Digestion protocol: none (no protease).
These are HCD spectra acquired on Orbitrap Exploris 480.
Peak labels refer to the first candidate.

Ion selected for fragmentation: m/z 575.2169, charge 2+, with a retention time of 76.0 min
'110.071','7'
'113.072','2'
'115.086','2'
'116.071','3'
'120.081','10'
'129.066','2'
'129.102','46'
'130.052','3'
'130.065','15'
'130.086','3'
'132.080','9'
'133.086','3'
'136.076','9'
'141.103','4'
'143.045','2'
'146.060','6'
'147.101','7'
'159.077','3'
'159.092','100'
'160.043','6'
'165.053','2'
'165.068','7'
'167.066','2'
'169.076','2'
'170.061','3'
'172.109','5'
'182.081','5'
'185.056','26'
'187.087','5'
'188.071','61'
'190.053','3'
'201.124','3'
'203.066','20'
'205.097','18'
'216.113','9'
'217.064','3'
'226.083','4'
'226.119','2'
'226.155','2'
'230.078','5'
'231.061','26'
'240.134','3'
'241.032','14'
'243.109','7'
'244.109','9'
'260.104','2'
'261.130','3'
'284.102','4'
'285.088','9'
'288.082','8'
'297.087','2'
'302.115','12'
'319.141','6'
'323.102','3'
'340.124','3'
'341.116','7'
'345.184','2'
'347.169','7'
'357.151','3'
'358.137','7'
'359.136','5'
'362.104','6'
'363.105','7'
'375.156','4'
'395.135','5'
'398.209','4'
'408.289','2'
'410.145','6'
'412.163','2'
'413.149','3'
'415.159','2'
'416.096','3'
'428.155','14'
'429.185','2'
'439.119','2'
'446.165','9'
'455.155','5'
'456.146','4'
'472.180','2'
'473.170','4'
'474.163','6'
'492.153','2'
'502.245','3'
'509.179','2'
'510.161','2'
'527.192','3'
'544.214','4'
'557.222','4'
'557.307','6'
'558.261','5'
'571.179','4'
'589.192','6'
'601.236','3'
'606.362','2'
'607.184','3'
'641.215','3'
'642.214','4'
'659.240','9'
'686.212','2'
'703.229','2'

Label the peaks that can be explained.
immonium W (159.092), y_1-H2O+ (187.087), a_2+ (203.066), y_1+ (205.097), b_2+ (231.061), b_3+ (288.082), y_2-NH3+ (302.115), y_2+ (319.141), internal-NQN (357.151), internal-DNQ (358.137), internal-DGW (359.136), y_3-H2O+ (429.185), a_4+ (446.165), b_4-H2O+ (456.146), internal-DNQN (472.180), b_4+ (474.163), y_4-NH3+ (544.214), b_5-H2O+ (571.179), b_5+ (589.192), y_5-NH3+ (659.240), b_6-NH3+ (686.212), b_6+ (703.229)

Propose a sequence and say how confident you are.
1. DDGWDNQNW 0.99

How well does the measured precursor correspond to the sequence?
Computed m/z 575.2152, giving +2.9 ppm error.